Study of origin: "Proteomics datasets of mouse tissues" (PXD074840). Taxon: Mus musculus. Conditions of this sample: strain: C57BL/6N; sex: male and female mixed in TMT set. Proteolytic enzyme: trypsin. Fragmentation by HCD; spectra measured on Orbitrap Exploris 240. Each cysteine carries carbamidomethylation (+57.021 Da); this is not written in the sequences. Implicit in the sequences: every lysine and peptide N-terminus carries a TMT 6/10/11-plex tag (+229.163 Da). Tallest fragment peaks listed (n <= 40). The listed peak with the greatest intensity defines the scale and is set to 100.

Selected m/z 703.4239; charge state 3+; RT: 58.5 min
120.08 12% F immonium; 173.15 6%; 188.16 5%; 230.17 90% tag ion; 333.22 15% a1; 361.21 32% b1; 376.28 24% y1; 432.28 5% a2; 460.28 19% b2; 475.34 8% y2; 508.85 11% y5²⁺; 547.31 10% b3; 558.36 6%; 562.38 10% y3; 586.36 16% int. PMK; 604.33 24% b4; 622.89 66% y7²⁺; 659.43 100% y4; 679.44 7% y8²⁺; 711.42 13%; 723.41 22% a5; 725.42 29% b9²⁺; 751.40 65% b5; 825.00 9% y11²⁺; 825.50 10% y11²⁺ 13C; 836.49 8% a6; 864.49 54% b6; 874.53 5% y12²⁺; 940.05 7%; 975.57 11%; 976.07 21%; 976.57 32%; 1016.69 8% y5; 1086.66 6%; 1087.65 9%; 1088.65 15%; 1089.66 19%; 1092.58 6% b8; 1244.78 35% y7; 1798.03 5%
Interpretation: MVSGFIPMKPSVK
Posterior probability: 99%
Competing matches: none found
Modified residues: only the fixed ones; Elemental formula: C89[13C]12H169N18[15N]3O22S2; Theoretical neutral mass: 2107.2506 Da; Error: -0.4 ppm; Bonds covered: 11 of 12; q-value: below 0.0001; Organism: Mus musculus; Neutral mass: 2107.250 Da; Order not fixed by the main ion series: P7-M8